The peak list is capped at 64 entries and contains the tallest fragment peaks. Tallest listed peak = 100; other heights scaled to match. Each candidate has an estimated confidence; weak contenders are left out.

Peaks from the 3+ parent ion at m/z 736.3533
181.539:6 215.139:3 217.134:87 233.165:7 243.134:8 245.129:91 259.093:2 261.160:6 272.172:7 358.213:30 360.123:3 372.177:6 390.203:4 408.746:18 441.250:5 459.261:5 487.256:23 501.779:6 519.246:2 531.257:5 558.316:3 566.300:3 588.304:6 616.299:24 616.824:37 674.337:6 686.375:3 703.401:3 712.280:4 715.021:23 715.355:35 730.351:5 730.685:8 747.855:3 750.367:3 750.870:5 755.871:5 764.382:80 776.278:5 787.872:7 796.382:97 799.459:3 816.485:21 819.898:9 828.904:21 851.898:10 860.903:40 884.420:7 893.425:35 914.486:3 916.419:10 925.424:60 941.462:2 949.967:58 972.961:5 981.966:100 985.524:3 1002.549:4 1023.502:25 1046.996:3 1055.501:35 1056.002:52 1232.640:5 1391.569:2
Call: PFLEEPM(ox)DTEADLQFRPR
Chance of being right: 99%
Mods: oxidation on M7 | Molecular formula: C97H147N25O32S | Calculated monoisotopic mass: 2206.0365 Da | Precursor mass error: +0.7 ppm | Taxon: Homo sapiens | Cleavage: one end was not made by the enzyme
Peak assignments:
ion	m/z
y2	272.172
y5	703.401
y6	816.485
y6++	408.746
y8	1002.549
y8++	501.779
y9++	566.300
y10	1232.640
y10++	616.824
y11++	674.337
y12++	747.855
y13++	796.382
y14++	860.903
y15++	925.424
y16++	981.966
y17++	1055.501
b2	245.129
b3	358.213
b4	487.256
b5	616.299
b12	1391.569
y4-NH3	558.316
y5-NH3	686.375
y6-NH3	799.459
y7-NH3	914.486
y8-NH3	985.524
y13-CH4SO++	764.382
y13-NH3++	787.872
y14-CH4SO++	828.904
y14-H2O++	851.898
y15-CH4SO++	893.425
y15-H2O++	916.419
y16-CH4SO++	949.967
y16-H2O++	972.961
y17-CH4SO++	1023.502
y17-NH3++	1046.996
a2	217.134
a4	459.261
a5	588.304
precursor-CH4SO+++	715.021
precursor-H2O+++	730.351
precursor-NH3+++	730.685
internal-LE-CO	215.139
internal-FL-CO	233.165
internal-LE	243.134
internal-EE	259.093
internal-FL	261.160
internal-PM(ox)D	360.123
internal-LEE	372.177
internal-FLE	390.203
internal-FLEE	519.246
precursor-CH4SO+++ iso1	715.355
y17++ iso1	1056.002

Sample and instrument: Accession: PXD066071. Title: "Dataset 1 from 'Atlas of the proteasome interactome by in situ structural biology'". The origin of the sample is Homo sapiens. Sample conditions: treatment: in situ SDA crosslinking with UV; fraction: SEC fraction 5. Protease for the digest: trypsin. Analysis was carried out on Orbitrap Eclipse.